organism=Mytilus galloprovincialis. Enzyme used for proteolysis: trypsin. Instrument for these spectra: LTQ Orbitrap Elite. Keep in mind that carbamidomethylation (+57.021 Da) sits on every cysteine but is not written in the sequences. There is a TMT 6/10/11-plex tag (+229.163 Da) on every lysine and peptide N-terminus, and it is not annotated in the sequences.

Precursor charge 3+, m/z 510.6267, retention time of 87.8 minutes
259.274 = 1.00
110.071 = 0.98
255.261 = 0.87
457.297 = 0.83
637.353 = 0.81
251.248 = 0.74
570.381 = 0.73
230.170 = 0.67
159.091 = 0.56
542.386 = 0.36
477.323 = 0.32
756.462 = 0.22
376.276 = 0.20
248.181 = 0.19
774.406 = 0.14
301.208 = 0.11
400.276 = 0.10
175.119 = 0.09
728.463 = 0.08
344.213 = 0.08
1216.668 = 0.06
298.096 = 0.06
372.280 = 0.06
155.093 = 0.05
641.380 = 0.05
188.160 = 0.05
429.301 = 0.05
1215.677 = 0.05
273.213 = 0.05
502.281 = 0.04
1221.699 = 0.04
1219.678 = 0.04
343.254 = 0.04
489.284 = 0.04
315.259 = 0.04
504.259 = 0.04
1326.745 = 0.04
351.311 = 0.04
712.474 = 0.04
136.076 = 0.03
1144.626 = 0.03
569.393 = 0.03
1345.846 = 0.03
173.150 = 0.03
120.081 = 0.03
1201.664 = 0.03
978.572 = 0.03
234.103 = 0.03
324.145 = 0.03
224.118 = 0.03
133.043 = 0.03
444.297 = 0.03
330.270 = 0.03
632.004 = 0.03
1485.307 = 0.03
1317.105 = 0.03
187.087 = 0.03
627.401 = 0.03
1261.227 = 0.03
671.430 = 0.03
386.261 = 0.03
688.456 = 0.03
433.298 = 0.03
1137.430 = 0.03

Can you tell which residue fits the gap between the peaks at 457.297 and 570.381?
The two peaks differ by 113.084; this matches leucine or isoleucine (L/I), residue mass 113.084.

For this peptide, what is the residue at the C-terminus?
The residue is lysine (K).

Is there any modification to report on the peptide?
No, none.

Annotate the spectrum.
376.28 y1, 477.32 y2, 637.35 y3, 774.41 y4, 301.21 b1, 400.28 b2, 457.30 b3, 570.38 b4, 756.46 b5, 273.21 a1, 372.28 a2, 429.30 a3, 542.39 a4, 728.46 a5, 298.10 int. HC, 324.15 int. WH, 110.07 H immonium, 133.04 C(cam) immonium, 159.09 W immonium, 230.17 whole tag

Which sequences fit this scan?
AVGIWHCTK
Confidence: confident

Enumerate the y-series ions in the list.
y1, y2, y3 and y4.